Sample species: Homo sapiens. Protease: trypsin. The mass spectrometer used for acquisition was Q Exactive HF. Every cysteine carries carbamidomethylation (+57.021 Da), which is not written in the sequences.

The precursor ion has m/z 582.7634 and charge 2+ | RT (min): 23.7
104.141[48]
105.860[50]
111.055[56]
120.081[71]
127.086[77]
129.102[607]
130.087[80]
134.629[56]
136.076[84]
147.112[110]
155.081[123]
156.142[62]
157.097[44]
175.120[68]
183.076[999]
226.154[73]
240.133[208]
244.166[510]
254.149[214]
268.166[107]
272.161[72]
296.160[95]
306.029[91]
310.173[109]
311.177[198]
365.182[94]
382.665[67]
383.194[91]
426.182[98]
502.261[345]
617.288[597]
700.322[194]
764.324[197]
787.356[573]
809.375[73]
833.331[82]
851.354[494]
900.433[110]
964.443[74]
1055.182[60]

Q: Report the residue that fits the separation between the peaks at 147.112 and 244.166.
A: Taking the difference yields 97.054, in agreement with proline (P), residue mass 97.053.

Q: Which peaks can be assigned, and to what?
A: 147.112 -> y1+ +K, 244.166 -> y2+ +P, 502.261 -> y6+, 617.288 -> y7+ +D, 764.324 -> y8+ +M[Oxidation], 382.665 -> y8++, 851.354 -> y9+ +S, 426.182 -> y9++, 964.443 -> y10+ +L, 129.102 -> y1-H2O+, 130.087 -> y1-NH3+, 226.154 -> y2-H2O+, 700.322 -> y8-CH4SO+, 787.356 -> y9-CH4SO+, 183.076 -> b2-H2O+, 296.160 -> b3-H2O+, 383.194 -> b4-H2O+

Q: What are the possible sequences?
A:
#1 [Acetyl]-TGLSM[Oxidation]DGGGSPK 99%

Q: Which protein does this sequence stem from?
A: Sodium/potassium-transporting ATPase subunit gamma (FXYD2, P54710), residues 2 to 13.

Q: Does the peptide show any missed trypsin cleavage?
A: Missed cleavages: none.